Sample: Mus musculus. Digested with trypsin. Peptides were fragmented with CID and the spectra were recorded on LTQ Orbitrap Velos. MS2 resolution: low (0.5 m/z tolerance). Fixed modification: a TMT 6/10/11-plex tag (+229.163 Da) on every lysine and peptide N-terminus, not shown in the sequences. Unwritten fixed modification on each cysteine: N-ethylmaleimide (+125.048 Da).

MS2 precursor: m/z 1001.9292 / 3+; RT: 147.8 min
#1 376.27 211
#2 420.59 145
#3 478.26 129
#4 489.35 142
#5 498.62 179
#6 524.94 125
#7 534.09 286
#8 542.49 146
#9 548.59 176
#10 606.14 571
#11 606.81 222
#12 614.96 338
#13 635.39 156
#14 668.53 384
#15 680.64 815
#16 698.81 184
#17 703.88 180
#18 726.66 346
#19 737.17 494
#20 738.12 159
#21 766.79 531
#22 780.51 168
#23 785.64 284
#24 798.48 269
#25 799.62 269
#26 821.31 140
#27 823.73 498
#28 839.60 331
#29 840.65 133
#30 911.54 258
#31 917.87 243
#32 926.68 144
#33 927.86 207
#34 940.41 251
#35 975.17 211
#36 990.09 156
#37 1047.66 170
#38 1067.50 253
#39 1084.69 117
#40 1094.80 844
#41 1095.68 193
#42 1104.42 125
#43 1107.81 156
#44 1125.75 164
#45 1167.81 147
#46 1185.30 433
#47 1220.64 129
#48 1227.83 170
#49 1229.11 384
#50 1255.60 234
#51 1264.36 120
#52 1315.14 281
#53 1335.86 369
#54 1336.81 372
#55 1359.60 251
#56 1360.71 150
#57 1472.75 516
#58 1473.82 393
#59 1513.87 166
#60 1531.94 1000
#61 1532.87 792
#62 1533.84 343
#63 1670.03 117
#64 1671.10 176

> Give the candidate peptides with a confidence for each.
GVILNISSASGMLPVPLLTIYSATK
Reliability: firm, 99%

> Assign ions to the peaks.
ion	m/z
y1	376.27
y4	635.39
y5	798.48
y6	911.54
y8	1125.75
y10	1335.86
y10²⁺	668.53
y12	1531.94
y12²⁺	766.79
y24²⁺	1359.60
b6	839.60
b7	926.68
b9	1084.69
b11²⁺	614.96
b12²⁺	680.64
b13	1472.75
b13²⁺	737.17
b14²⁺	785.64
b17²⁺	940.41
b21²⁺	1185.30
b22²⁺	1229.11
b23²⁺	1264.36
b24²⁺	1315.14
y5-H2O	780.51
b20-H2O²⁺	1094.80
b6 isotope	840.65
y10 isotope	1336.81
b13 isotope	1473.82
y12 isotope	1532.87

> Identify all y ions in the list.
y1, y4, y5, y6, y8, y10, y12 and y24.

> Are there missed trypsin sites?
Missed sites: 0.

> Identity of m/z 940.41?
m/z 940.41 corresponds to b17²⁺, i.e. the first 17 residues (GVILNISSASGMLPVPL), charge 2+.